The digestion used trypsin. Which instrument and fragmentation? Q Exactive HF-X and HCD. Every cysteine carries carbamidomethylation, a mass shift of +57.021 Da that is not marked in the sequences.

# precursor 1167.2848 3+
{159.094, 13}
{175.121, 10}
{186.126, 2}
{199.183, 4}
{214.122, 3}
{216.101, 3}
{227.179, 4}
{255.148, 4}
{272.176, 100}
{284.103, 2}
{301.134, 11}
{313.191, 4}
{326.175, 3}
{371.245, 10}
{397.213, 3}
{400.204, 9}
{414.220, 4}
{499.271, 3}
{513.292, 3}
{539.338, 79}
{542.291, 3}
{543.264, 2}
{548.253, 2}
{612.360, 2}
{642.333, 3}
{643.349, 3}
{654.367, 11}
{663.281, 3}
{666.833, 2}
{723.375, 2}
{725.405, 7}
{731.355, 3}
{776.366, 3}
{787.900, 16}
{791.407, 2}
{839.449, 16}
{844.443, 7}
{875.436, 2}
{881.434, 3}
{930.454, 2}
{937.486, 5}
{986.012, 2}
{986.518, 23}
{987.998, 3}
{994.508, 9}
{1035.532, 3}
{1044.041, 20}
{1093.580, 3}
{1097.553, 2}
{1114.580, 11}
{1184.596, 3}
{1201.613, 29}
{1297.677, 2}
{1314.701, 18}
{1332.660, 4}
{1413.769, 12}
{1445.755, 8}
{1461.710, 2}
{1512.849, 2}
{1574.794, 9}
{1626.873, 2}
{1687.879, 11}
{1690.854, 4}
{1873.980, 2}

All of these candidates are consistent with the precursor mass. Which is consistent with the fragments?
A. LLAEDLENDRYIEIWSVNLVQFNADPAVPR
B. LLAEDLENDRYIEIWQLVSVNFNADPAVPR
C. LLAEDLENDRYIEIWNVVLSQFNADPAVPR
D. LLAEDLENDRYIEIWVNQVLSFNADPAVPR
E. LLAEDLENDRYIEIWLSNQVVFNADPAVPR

Selected: C, LLAEDLENDRYIEIWNVVLSQFNADPAVPR. Count of matched b and y ions: 22 for A, 21 for B, 28 for C, 24 for D and 21 for E.

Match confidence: very high, 99%
Identified fragments: {"y2": 272.176, "y5": 539.338, "y11": 1201.613, "y9": 986.518, "b17++": 1044.041, "y12": 1314.701, "b13++": 787.900, "y8": 839.449, "imm W": 159.094, "y13": 1413.769, "int(WN)": 301.134, "y10": 1114.580, "b14": 1687.879, "y6": 654.367, "y1": 175.121, "y3": 371.245, "int(WNV)": 400.204, "b16++": 994.508, "b13": 1574.794, "b12": 1445.755, "b14++": 844.443, "y7": 725.405, "b15++": 937.486, "b2": 227.179, "a2": 199.183, "int(NVV)": 313.191, "int(IWN)": 414.220, "b11": 1332.660, "y2-NH3": 255.148, "b5": 542.291, "b17-NH3++": 1035.532, "int(IWNV)": 513.292, "int(SQ)": 216.101, "y11-NH3": 1184.596, "b8-NH3": 881.434, "int(NV)": 214.122, "int(WNVV)": 499.271, "b18++": 1093.580, "y10-NH3": 1097.553, "y14": 1512.849, "y12-NH3": 1297.677, "y15": 1626.873, "int(EIWN)": 543.264, "b11++": 666.833, "y3++": 186.126, "b12++": 723.375}